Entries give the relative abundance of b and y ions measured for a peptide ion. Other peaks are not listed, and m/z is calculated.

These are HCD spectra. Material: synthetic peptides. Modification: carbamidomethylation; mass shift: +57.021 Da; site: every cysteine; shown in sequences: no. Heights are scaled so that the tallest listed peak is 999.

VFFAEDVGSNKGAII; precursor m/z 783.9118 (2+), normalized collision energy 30
132.102 120 y1
245.186 250 y2
247.144 999 b2
394.213 380 b3
465.250 230 b4
501.340 160 y5
615.382 210 y6
626.304 140 b12++
702.414 130 y7
709.319 240 b6
759.436 649 y8
808.388 170 b7
973.531 300 y10
1102.574 270 y11
1173.611 180 y12
1320.679 210 y13
1322.638 370 b13

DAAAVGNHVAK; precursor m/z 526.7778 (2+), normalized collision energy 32
147.113 190 y1
187.071 769 b2
218.150 100 y2
258.108 999 b3
329.146 549 b4
362.709 60 y7++
398.227 110 y8++
433.746 180 y9++
454.277 50 y4
568.320 50 y5
625.342 699 y6
724.410 559 y7
795.447 390 y8
866.484 130 y9

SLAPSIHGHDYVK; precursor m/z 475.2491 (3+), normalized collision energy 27
147.113 120 y1
201.123 529 b2
246.181 50 y2
272.160 80 b3
369.213 10 b4
409.245 70 y3
428.209 90 y7++
484.751 60 y8++
524.271 30 y4
528.267 140 y9++
576.793 789 y10++
612.312 999 y11++
661.330 30 y5
668.854 20 y12++
718.352 150 y6
855.411 150 y7
968.495 20 y8
1055.527 50 y9

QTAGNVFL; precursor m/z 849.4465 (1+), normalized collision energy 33
230.114 833 b2
279.170 541 y2
301.151 208 b3
358.172 250 b4
472.215 999 b5
571.283 541 b6
718.352 250 b7

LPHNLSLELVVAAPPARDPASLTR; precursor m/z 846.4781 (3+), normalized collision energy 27
175.119 125 y1
211.144 125 b2
348.203 250 b3
462.246 187 b4
575.330 187 b5
590.825 125 y11++
626.344 125 y12++
644.373 812 y6
711.397 125 y14++
760.931 312 y15++
817.473 250 y16++
881.994 250 y17++
938.536 250 y18++
947.531 187 b18++
982.052 874 y19++
1038.594 686 y20++
1095.616 999 y21++
1116.641 187 b10
1164.145 437 y22++

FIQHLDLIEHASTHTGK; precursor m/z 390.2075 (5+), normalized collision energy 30
147.113 888 y1
204.134 906 y2
221.624 111 y4++
261.160 204 b2
280.144 204 y8+++
305.182 999 y3
315.664 204 y6++
351.182 351 y7++
419.712 925 y8++
442.241 351 y4
484.233 222 y9++
520.271 278 y14+++
540.775 426 y10++
543.289 278 y5
597.317 130 y11++
630.321 870 y6
654.831 407 y12++
701.358 980 y7
702.867 92 b12++
711.373 111 y13++
754.388 111 b6
838.417 296 y8
967.459 111 y9

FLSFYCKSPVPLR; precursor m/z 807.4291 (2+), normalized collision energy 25
175.119 120 y1
261.160 150 b2
348.192 110 b3
385.256 370 y3
478.771 20 y8++
495.260 30 b4
560.303 70 y9++
581.377 310 y5
633.837 250 y10++
658.324 60 b5
668.409 569 y6
677.353 999 y11++
733.895 170 y12++
796.504 230 y7
818.354 70 b6
946.449 180 b7
956.535 420 y8
1033.481 160 b8
1119.598 260 y9
1229.602 200 b10
1266.666 70 y10
1353.698 190 y11
1439.739 70 b12

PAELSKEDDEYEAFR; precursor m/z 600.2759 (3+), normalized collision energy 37
169.097 819 b2
175.119 579 y1
298.140 559 b3
322.187 240 y2
378.200 40 b7++
393.224 869 y3
411.224 160 b4
435.714 120 b8++
493.227 40 b9++
498.256 100 b5
522.267 809 y4
557.749 20 b10++
626.351 10 b6
651.286 260 y10++
685.330 999 y5
694.802 260 y11++
751.344 120 y12++
755.393 40 b7
814.373 699 y6
815.865 70 y13++
851.384 150 y14++
870.420 80 b8
929.400 609 y7
985.447 30 b9
1044.427 739 y8
1114.490 40 b10
1173.469 949 y9
1301.564 190 y10
1388.596 230 y11
1501.681 40 y12

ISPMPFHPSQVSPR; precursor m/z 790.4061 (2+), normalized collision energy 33
175.119 50 y1
201.123 40 b2
272.172 40 y2
298.176 40 b3
359.204 50 y3
385.711 30 y7++
429.217 40 b4
454.241 230 y8++
458.272 20 y4
527.775 30 y9++
576.301 819 y10++
586.331 20 y5
641.822 110 y11++
673.363 60 y6
690.348 400 y12++
733.864 220 y13++
770.416 999 y7
810.397 50 b7
907.474 200 y8
1054.543 80 y9
1151.596 629 y10
1282.636 60 y11
1379.689 60 y12

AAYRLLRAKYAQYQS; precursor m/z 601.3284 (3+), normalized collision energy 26
106.050 154 y1
234.108 307 y2
397.172 77 y3
639.378 154 b11++
703.407 922 b12++
784.938 999 b13++
848.968 230 b14++

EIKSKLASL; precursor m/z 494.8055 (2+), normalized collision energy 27
132.102 504 y1
219.134 858 y2
243.134 121 b2
290.171 91 y3
373.742 444 y7++
429.258 262 b8++
430.284 414 y8++
531.350 182 y5
618.382 979 y6
699.440 91 b6
746.477 999 y7
857.509 131 b8